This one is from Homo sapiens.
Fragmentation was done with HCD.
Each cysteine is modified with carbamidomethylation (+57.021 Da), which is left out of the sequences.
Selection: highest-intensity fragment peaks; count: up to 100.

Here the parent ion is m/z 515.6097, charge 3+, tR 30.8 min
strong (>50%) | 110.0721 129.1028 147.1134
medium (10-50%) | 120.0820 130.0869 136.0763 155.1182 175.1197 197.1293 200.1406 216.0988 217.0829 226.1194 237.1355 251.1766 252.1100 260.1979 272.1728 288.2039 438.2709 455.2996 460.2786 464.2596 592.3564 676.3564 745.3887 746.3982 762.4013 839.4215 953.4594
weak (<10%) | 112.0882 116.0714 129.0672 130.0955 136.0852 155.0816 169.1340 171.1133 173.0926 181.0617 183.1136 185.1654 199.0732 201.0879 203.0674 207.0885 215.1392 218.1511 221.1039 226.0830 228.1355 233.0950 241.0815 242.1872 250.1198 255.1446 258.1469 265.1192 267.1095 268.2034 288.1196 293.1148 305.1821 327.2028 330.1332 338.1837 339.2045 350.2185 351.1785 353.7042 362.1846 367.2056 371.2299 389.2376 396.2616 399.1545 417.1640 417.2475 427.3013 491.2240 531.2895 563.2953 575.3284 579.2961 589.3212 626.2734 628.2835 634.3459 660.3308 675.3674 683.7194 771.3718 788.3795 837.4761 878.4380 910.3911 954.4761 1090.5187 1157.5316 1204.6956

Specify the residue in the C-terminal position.
Lysine (K).

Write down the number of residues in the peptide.
13 residues in total.

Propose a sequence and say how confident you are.
KNIVHNYSEAEIK
Match confidence: confident, 99%

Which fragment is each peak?
129.1028 is y1-H2O | 110.0721 is imm. H | 147.1134 is y1 | 136.0763 is imm. Y | 260.1979 is y2 | 130.0869 is y1-NH3 | 676.3564 is y6 | 200.1406 is int. NI-CO | 226.1194 is b2-NH3 | 592.3564 is b5 | 839.4215 is y7 | 438.2709 is b4-NH3 | 455.2996 is b4 | 953.4594 is y8 | 252.1100 is int. HN | 217.0829 is int. SE | 460.2786 is y4 | 237.1355 is int. VH | 464.2596 is int. NIVH | 339.2045 is b3-NH3 | 228.1355 is int. NI | 371.2299 is y3-H2O | 1090.5187 is y9 | 201.0879 is int. EA | 288.1196 is int. SEA | 417.1640 is int. SEAE | 242.1872 is y2-H2O | 575.3284 is b5-NH3 | 353.7042 is b6++ | 330.1332 is int. EAE | 389.2376 is y3 | 350.2185 is int. IVH | 589.3212 is y5 | 327.2028 is int. NIV | 173.0926 is int. EA-CO | 199.0732 is int. SE-H2O | 351.1785 is int. VHN | 427.3013 is a4

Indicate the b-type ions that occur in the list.
b4, b5 and b6.